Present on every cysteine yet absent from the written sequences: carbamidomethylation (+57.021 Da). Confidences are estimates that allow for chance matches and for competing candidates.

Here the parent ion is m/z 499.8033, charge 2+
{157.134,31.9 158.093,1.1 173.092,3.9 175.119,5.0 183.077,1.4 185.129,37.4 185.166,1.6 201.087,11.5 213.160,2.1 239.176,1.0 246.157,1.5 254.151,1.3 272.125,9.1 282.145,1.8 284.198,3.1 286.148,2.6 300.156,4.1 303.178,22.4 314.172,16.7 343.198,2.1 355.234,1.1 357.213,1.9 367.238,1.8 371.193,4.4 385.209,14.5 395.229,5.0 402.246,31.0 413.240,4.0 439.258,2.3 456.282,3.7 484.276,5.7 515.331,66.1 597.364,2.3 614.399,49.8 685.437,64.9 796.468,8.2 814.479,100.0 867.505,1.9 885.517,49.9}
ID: LAEAVLVGAR
Match confidence: highly likely, 90%
Alternatives: IAEAVLVGAR (less likely, 10%)
The I/L forms fit the peaks equally well.
Modifications: none | Matched intensity: 97% | Backbone bonds with an ion: 9 of 9 | Precursor neutral mass: 997.592 Da | Order not fixed by the main ion series: none
Peak assignments, assuming the first: a2+ (157.134); y1-NH3+ (158.093); int(AE-CO) (173.092); y1+ (175.119); int(AE-H2O) (183.077); b2+ (185.129); int(VL-CO) (185.166); int(AE) (201.087); int(VL) (213.160); y2+ (246.157); int(AEA) (272.125); int(EAV-H2O) (282.145); int(AVL) (284.198); y3-NH3+ (286.148); int(EAV) (300.156); y3+ (303.178); b3+ (314.172); a4+ (357.213); int(AEAV) (371.193); b4+ (385.209); y4+ (402.246); int(EAVL) (413.240); a5+ (456.282); b5+ (484.276); y5+ (515.331); b6+ (597.364); y6+ (614.399); y7+ (685.437); y8-H2O+ (796.468); y8+ (814.479); y9-H2O+ (867.505); y9+ (885.517)

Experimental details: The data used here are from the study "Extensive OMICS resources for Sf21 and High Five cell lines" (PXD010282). Species in the dataset: Spodoptera frugiperda and Trichoplusia ni. The sample: strain: High Five; material: cells; extract: tryptic peptides, high pH reversed-phase prefractionated; method: MaxQuant Andromeda peak list, HCD FTMS. Digestion enzyme: trypsin. Processing: isotope clusters collapsed and converted to charge 1; other peaks left as measured.